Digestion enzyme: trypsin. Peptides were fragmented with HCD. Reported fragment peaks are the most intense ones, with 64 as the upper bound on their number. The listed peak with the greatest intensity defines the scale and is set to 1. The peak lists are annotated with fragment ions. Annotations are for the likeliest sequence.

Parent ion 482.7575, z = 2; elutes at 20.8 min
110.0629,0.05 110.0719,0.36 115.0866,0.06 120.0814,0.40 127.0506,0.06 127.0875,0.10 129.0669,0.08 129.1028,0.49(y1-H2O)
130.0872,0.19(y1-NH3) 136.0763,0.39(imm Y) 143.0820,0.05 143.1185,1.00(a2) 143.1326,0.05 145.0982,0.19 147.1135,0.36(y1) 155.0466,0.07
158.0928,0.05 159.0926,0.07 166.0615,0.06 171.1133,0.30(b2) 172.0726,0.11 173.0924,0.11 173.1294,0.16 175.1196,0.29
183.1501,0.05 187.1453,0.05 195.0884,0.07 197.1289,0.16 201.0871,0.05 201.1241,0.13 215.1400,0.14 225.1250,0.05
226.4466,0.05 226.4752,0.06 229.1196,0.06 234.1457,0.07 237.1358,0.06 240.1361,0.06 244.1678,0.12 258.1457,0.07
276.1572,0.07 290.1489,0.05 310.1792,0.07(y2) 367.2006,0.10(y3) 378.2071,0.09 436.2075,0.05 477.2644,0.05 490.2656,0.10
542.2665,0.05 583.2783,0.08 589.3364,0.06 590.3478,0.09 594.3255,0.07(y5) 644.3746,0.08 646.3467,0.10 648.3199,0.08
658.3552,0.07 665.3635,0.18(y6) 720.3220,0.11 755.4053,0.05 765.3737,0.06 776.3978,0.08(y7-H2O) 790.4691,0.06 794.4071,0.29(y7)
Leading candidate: AVEALNGYK 0.99
Bonds covered: 6 of 8
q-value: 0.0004
Order not fixed by the main ion series: A1-V2, L5-N6